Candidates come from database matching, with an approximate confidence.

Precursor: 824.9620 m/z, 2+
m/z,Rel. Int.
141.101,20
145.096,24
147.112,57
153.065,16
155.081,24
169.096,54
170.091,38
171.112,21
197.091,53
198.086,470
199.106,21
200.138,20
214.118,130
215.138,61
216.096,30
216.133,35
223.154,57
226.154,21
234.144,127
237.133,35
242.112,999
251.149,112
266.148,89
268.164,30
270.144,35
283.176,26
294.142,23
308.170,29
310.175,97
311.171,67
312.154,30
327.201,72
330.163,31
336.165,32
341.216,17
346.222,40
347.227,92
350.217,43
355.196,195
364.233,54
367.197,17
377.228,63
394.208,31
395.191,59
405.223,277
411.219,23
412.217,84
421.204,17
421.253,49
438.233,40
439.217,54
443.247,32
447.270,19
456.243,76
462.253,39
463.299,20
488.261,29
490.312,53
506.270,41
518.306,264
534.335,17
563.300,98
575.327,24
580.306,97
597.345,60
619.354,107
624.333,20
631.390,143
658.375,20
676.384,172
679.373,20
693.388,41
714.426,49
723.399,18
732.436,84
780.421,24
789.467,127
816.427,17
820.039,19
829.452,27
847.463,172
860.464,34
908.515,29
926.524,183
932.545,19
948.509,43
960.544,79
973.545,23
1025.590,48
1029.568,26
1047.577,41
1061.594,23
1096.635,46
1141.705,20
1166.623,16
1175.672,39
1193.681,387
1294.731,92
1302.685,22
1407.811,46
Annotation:
PA-CO internal	141.10
y1	147.11
PA internal	169.10
AV internal	171.11
TP internal	199.11
a2	214.12
IT internal	215.14
y2-H2O	216.13
HI-CO internal	223.15
y2	234.14
VH internal	237.13
b2	242.11
HI internal	251.15
PAV internal	268.16
TPA internal	270.14
AVH internal	308.17
ITD-H2O internal	312.15
a3	327.20
ITD internal	330.16
y3	347.23
VHI internal	350.22
b3	355.20
HII internal	364.23
PAVH internal	405.22
AVHI internal	421.25
b4-H2O	438.23
b4-NH3	439.22
IITD internal	443.25
b4	456.24
y4	462.25
VHII internal	463.30
PAVHI internal	518.31
y5	563.30
y11++	597.35
b6	624.33
PAVHII internal	631.39
y6-H2O	658.38
y6	676.38
b7	723.40
y7	789.47
b8	860.46
y8-H2O	908.52
y8	926.52
b9	973.55
y9	1025.59
y10	1096.64
y11-H2O	1175.67
y11	1193.68
y12	1294.73
y13	1407.81
Ranked matches:
1. (+26)-TNITPAVHIITDLSK [fairly confident, 85%]
2. something else [doubtful, 15%]
PTMs: an acetaldehyde adduct on the N-terminus
Theoretical neutral mass: 1647.9196 Da
Precursor mass error: -6.1 ppm
Share of listed intensity explained: 66%
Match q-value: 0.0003
Protein match: Hypothetical lipoprotein (Fjoh_5006, A5F9W8)
Species: Flavobacterium johnsoniae
Order not fixed by the main ion series: T1-N2

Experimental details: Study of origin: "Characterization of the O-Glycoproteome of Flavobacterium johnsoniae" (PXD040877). This sample is of Flavobacterium johnsoniae UW101 origin. The sample: strain: UW101; material: soluble fraction; extract: SDS-PAGE gel bands, trypsin digest. The digesting enzyme was trypsin. The instrument used was Orbitrap Fusion Lumos.